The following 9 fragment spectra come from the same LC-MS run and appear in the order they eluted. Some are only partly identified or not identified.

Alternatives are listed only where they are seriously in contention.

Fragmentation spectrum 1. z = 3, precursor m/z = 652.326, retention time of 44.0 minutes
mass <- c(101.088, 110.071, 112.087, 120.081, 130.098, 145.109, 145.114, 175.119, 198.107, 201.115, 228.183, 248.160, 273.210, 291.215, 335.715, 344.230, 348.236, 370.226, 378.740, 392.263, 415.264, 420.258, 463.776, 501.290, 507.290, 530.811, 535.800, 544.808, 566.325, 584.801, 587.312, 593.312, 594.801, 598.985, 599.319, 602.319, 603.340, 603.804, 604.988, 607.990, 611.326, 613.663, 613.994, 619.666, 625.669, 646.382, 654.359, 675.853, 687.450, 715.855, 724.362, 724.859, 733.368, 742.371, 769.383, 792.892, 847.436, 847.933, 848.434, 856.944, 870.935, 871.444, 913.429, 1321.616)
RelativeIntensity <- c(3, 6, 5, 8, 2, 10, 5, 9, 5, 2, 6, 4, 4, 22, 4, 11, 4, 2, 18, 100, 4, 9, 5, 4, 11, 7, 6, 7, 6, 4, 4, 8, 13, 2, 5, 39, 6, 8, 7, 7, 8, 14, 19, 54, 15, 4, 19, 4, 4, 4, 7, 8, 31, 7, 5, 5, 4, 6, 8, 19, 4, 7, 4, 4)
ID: [iTRAQ4plex]-RK[iTRAQ4plex]NS[Phospho]TSGSDFDTK[iTRAQ4plex] (prob. 95%)
Peak identities: y2 392.263, precursor-H3PO4^3 619.666, b9-H3PO4^2 602.319, b11-H3PO4^2 733.368, y1 291.215, y4 654.359, b4-H3PO4^2 378.740, y3 507.290, b3^2 344.230, cleaved tag 145.109, F immonium 120.081, b8-H3PO4^2 544.808, R-NH3 immonium 112.087, y5 769.383, b10-H3PO4^2 675.853, b3 687.450, b7-H3PO4^2 501.290, b3-NH3^2 335.715

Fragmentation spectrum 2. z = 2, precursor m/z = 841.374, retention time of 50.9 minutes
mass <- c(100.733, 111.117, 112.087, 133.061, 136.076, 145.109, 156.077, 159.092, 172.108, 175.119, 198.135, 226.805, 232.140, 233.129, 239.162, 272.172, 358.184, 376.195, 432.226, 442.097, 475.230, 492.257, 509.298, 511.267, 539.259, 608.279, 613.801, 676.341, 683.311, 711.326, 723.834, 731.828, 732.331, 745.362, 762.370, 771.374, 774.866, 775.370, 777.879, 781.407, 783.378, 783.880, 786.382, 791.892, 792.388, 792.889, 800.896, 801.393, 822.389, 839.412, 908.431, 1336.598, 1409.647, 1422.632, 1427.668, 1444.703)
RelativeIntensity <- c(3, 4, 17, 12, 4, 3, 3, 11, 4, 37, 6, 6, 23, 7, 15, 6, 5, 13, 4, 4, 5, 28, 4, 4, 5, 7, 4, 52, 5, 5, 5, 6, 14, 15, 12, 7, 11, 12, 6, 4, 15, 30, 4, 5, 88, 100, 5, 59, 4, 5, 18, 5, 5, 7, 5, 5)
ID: [iTRAQ4plex]-SGSYSGRS[Phospho]PSPYGR (prob. 98%)
Peak identities: precursor-H3PO4^2 M+1 792.889, precursor-H3PO4^2 792.388, y6 676.341, y1 175.119, y4 492.257, b1 232.140, b8-H3PO4 908.431, R-NH3 immonium 112.087, y7-H3PO4 745.362, b3 376.195, b5-H2O 608.279, b3-H2O 358.184, b7 839.412, b13-H3PO4 1409.647, b4 539.259, y4-NH3 475.230, b6 683.311, Y immonium 136.076, b7-NH3 822.389, cleaved tag 145.109

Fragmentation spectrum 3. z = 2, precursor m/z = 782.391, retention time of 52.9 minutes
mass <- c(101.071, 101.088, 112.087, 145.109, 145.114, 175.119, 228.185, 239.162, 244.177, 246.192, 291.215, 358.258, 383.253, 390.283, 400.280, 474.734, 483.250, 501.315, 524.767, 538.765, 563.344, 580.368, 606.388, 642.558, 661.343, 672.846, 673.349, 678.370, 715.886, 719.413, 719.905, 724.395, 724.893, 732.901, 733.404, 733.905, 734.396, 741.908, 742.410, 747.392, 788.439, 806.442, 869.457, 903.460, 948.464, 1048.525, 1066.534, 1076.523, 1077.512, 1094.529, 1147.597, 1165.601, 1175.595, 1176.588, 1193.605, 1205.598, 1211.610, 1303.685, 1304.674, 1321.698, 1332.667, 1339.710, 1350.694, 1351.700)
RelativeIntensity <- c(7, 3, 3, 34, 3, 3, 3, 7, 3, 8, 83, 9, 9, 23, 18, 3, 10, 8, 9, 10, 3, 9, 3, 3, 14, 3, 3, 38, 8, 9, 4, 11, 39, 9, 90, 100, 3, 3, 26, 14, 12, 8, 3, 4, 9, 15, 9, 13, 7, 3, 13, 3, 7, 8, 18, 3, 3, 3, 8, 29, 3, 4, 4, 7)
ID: [iTRAQ4plex]-VRYDS[Phospho]SNQVK[iTRAQ4plex] (prob. 95%)
Peak identities: precursor-H3PO4^2 M+1 733.905, precursor-H3PO4^2 733.404, y1 291.215, b4 678.370, cleaved tag 145.109, y2 390.283, b2 400.280, b5-H3PO4 747.392, b4-NH3 661.343, b8-H3PO4 1076.523, y6-H3PO4 788.439, b8-H3PO4^2 538.765, b7-H3PO4 948.464, y8-H3PO4 1066.534, y5 719.413, b2-NH3 383.253, y3-NH3 501.315, b9-H3PO4 M+1 1176.588, Q immonium 101.071, b9-H3PO4 1175.595, y7-H3PO4 903.460, R-NH3 immonium 112.087, b1 244.177, b7-H3PO4^2 474.734, b3 563.344

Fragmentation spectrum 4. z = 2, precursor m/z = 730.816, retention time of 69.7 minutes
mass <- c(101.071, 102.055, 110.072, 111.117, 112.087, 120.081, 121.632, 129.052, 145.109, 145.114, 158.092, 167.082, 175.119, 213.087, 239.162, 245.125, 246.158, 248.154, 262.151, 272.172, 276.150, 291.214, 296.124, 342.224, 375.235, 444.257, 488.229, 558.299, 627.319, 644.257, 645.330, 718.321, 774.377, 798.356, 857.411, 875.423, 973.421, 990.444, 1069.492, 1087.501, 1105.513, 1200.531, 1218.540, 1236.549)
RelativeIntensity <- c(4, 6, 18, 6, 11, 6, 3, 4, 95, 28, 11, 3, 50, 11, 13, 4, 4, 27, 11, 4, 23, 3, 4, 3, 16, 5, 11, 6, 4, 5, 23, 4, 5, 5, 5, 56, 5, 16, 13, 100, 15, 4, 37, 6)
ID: [iTRAQ4plex]-MPDTESNS[Phospho]LSR (prob. 98%)
Peak identities: y10-H3PO4 1087.501, cleaved tag 145.109, y8-H3PO4 875.423, y1 175.119, a1 248.154, y6-H3PO4 645.330, b1 276.150, y9-H3PO4 990.444, y3 375.235, internal PD 213.087, R-NH3 immonium 112.087, y1-NH3 158.092, b3 488.229, y2 262.151, E immonium 102.055, y5-H3PO4 558.299, y7-H3PO4 774.377, internal PDTESN 644.257, y4-H3PO4 444.257, y2-NH3 245.125, b5 718.321

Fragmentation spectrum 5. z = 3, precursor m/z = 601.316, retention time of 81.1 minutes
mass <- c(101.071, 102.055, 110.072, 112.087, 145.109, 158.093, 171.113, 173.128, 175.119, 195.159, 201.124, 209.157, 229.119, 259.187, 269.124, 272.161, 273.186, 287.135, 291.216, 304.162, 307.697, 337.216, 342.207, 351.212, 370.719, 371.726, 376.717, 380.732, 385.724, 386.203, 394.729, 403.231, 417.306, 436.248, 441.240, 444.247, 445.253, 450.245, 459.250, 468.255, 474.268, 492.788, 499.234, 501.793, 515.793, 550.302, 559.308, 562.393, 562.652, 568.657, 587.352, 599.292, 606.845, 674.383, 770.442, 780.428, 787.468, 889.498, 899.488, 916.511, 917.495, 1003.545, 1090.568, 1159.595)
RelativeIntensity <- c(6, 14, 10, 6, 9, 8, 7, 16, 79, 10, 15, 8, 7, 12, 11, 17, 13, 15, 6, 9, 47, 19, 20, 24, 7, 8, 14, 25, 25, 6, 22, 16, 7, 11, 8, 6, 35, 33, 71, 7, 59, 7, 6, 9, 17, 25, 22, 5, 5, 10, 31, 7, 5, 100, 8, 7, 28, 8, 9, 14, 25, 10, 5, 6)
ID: [iTRAQ4plex]-K[iTRAQ4plex]QS[Phospho]SSEISLAVER (prob. 95%)
Peak identities: y6 674.383, y1 175.119, b6-H3PO4^2 459.250, y4 474.268, b3-H3PO4^2 307.697, y8-NH3^2 450.245, y5 587.352, y7 787.468, b6-H3PO4 917.495, y7-NH3^2 385.724, b4-H3PO4^2 351.212, b8-H3PO4^2 559.308, b5-H3PO4^2 394.729, b7-H3PO4^2 515.793, internal SLA 272.161, y3 403.231, internal IS-CO 173.128, y2-NH3 287.135, internal IS 201.124, E immonium 102.055, y8 916.511, b2^2 273.186, precursor-H3PO4^3 568.657, y9 1003.545, cleaved tag 145.109, y8-NH3 899.488, y2 304.162, y7-NH3 770.442, b1^2 209.157, y1-NH3 158.093, internal AV 171.113, b8-H2O^2 599.292, b1 417.306, internal VE 229.119, b6-H2O^2 499.234, y3-NH3 386.203, Q immonium 101.071, R-NH3 immonium 112.087, y11-H3PO4 1159.595, y10 1090.568

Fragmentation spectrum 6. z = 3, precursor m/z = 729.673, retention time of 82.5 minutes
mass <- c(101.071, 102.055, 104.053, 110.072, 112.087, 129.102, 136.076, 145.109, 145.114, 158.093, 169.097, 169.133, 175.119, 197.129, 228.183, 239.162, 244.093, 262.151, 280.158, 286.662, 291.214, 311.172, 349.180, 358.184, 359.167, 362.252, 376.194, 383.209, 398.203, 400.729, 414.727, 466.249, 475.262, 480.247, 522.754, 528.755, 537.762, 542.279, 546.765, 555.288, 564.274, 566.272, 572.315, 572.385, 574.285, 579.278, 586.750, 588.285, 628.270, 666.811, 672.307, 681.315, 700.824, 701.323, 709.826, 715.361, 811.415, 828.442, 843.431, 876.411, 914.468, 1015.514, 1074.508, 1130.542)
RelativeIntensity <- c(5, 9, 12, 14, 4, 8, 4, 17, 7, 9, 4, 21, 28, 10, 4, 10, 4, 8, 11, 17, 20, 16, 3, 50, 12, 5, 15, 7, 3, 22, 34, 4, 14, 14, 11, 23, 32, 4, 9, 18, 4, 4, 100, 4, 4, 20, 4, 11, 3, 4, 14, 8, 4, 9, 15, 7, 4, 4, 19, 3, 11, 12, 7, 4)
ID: [iTRAQ4plex]-GSNRSS[Phospho]LMDTADGVPVNSR (prob. 85%) or [iTRAQ4plex]-GSNRS[Phospho]SLMDTADGVPVNSR (prob. 15%)
Peak identities (best match): y5 572.315, y3-H2O 358.184, b7-H3PO4^2 414.727, b9-H3PO4^2 537.762, y1 175.119, internal VP-CO 169.133, y8 843.431, y5-NH3 555.288, cleaved tag 145.109, y5^2 286.662, internal PVN 311.172, b13-H3PO4^2 709.826, y3 376.194, b8-H3PO4^2 480.247, y4 475.262, y10 1015.514, y3-NH3 359.167, M immonium 104.053, y9 914.468, b4^2 280.158, b10-H3PO4^2 588.285, internal VP 197.129, y1-NH3 158.093, b12-H3PO4^2 681.315, y2 262.151, b6-H3PO4 715.361, b9-H3PO4 1074.508, b4-NH3 542.279, R-NH3 immonium 112.087, y11 1130.542, internal ADG 244.093, b7-H3PO4 828.442, b9^2 586.750, internal PVNS 398.203, b10-H2O^2 628.270

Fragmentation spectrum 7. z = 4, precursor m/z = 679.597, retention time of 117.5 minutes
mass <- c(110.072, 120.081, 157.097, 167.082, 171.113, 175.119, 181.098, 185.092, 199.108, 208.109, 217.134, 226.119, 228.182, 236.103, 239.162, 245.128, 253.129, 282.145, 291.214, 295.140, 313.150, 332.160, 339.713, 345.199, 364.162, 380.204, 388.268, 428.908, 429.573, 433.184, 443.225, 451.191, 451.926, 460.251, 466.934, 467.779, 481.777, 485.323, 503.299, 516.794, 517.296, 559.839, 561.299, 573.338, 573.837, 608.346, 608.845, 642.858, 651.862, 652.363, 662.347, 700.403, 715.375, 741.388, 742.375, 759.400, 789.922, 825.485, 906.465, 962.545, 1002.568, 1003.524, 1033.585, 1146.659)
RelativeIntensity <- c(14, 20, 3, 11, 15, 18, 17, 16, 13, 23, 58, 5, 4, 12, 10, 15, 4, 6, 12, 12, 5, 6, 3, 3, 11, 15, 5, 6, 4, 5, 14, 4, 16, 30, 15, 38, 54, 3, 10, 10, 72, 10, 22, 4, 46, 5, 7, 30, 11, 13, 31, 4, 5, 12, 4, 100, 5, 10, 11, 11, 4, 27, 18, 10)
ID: [iTRAQ4plex]-NFK[iTRAQ4plex]FHALS[Phospho]SPQSPFPTTPTSR (prob. 55%) or [iTRAQ4plex]-NFK[iTRAQ4plex]FHALSS[Phospho]PQSPFPTTPTSR (prob. 40%)
Peak identities (best match): y7 759.400, b6^2 517.296, b5^2 481.777, b7^2 573.837, y6 662.347, y4 460.251, y9 1003.524, y5 561.299, F immonium 120.081, y1 175.119, b6 1033.585, internal PT-H2O 181.098, internal SP 185.092, y7^2 380.204, internal PT-CO 171.113, y2-NH3 245.128, H immonium 110.072, y4-NH3 443.225, b9-H3PO4^2 M+1 652.363, internal PT 199.108, y7-H2O 741.388, internal SPQ-H2O 295.140, y8 906.465, b5 962.545, internal SP-H2O 167.082, b9-H3PO4^2 651.862, b7 1146.659, b4 825.485, b8-H3PO4^2 M+1 608.845, internal SPF 332.160, internal SPQ 313.150, b8-H3PO4^2 608.346, internal PQ 226.119, y7-NH3 742.375, b6^3 345.199, internal SP-CO 157.097, b3^2 339.713

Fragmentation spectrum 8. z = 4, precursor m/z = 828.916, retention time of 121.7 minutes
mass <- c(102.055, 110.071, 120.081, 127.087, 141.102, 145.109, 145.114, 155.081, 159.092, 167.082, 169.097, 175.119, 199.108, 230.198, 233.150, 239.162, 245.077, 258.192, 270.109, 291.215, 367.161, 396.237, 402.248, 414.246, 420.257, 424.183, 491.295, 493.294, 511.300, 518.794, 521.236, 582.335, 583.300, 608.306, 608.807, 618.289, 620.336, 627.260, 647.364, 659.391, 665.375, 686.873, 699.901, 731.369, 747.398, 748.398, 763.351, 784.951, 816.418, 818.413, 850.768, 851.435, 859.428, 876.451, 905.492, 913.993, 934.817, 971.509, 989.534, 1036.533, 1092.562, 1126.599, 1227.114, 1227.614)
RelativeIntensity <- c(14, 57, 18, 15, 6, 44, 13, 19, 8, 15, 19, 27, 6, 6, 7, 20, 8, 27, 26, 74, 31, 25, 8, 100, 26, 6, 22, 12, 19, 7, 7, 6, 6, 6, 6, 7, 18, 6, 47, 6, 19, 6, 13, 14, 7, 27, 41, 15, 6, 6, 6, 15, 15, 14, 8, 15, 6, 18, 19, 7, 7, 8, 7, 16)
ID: [iTRAQ4plex]-ISS[Phospho]PPGPPGDLEDEEGLK[iTRAQ4plex]HLQQEAEK[iTRAQ4plex] (prob. 85%) or [iTRAQ4plex]-IS[Phospho]SPPGPPGDLEDEEGLK[iTRAQ4plex]HLQQEAEK[iTRAQ4plex] (prob. 10%)
Peak identities (best match): b3-H3PO4 414.246, y1 291.215, H immonium 110.071, cleaved tag 145.109, b6 763.351, internal PPGD 367.161, y5 748.398, b1 258.192, internal PGD 270.109, y2 420.257, y3 491.295, b4-H3PO4 511.300, y7 989.534, internal PG 155.081, b6-H3PO4 665.375, y4 620.336, y14^2 971.509, y19^2 M+1 1227.614, y11^2 784.951, y13^2 913.993, y6-NH3 859.428, internal PG-CO 127.087, y6 876.451, E immonium 102.055, y5-NH3 731.369, y9^2 699.901, y8 1126.599, y2-H2O 402.248, internal ED 245.077, y13-NH3^2 905.492, internal PGPPGD 521.236, y19^2 1227.114, y16^2 1092.562, internal PGDLED 627.260, a1 230.198, y20^3 850.768, y19^3 818.413

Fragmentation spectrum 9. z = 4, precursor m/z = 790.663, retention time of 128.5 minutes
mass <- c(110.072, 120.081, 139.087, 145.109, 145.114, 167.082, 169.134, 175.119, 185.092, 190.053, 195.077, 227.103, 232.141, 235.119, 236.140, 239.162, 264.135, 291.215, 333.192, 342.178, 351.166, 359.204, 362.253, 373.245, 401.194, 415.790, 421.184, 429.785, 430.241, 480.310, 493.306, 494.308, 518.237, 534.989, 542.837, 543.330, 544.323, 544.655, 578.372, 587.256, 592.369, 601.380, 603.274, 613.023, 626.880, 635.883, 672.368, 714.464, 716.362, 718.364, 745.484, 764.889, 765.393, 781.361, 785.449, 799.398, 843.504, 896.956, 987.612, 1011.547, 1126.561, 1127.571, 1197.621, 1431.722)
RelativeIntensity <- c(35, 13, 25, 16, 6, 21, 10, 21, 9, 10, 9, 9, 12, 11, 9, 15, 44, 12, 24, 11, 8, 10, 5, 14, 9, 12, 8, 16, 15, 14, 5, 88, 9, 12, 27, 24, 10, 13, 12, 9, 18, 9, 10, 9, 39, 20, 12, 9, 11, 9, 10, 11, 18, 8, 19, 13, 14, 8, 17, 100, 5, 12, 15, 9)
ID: [iTRAQ4plex]-SLAGK[iTRAQ4plex]LEPVSPPS[Phospho]PPHADPELELAPSR (prob. 65%) or [iTRAQ4plex]-SLAGK[iTRAQ4plex]LEPVS[Phospho]PPSPPHADPELELAPSR (prob. 30%)
Peak identities (best match): y9 1011.547, b7^2 494.308, b10-H2O^2 626.880, H immonium 110.072, b8^2 542.837, y5 543.330, y1 175.119, internal SP-H2O 167.082, b10^2 635.883, y7 785.449, b9^2 592.369, y14^2 M+1 765.393, b7 987.612, cleaved tag 145.109, b6^2 429.785, y4 430.241, y11 1197.621, b5^2 373.245, y15-H3PO4^2 799.398, b1 232.141, y6 672.368, internal PH 235.119, y13^2 716.362, y14^2 764.889, y3-NH3 342.178, y3 359.204, b5 745.484, internal PPHAD 518.237, internal SP 185.092, internal EP 227.103, y13 1431.722, internal PHAD 421.184

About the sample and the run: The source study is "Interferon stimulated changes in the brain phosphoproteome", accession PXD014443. Source organism: Mus musculus. Sample conditions: material: primary astrocytes; extract: singly phosphorylated peptides; fraction: 2. Protease for the digest: trypsin. Instrument for these spectra: Q Exactive.